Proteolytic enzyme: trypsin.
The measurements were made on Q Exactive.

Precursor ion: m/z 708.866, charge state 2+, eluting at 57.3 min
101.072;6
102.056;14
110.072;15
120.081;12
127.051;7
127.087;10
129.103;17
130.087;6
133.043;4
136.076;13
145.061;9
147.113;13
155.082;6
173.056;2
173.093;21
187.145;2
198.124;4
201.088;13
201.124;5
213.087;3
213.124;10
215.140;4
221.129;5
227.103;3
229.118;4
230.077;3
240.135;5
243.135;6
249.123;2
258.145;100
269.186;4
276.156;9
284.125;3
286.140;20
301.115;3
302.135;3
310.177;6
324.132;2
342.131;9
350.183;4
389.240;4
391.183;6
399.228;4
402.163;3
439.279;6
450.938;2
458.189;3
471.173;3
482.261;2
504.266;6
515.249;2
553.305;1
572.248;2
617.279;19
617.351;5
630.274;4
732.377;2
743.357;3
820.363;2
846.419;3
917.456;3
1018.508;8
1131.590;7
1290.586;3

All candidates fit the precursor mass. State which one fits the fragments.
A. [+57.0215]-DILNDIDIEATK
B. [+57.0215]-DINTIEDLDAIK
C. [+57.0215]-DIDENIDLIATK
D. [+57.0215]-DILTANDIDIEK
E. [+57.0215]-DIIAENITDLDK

Which one? D, [+57.0215]-DILTANDIDIEK. In terms of matched b and y ions, the counts are 6 for A, 5 for B, 4 for C, 13 for D and 6 for E.

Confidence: high, 85%
Ions assigned:
258.145	a2
173.093	internal TA
286.140	b2
129.103	y1-H2O
102.056	Imm-E
147.113	y1
276.156	y2
145.061	a1
1018.508	y9
1131.590	y10
130.087	y1-NH3
504.266	y4
155.082	internal TA-H2O
243.135	internal IE
201.124	internal DI-CO
617.351	y5
229.118	internal DI
389.240	y3
399.228	b3
215.140	internal LT
917.456	y8
402.163	internal TAND
301.115	internal AND
230.077	internal ND
458.189	internal NDID
846.419	y7
732.377	y6
173.056	b1
187.145	internal LT-CO
482.261	b4-H2O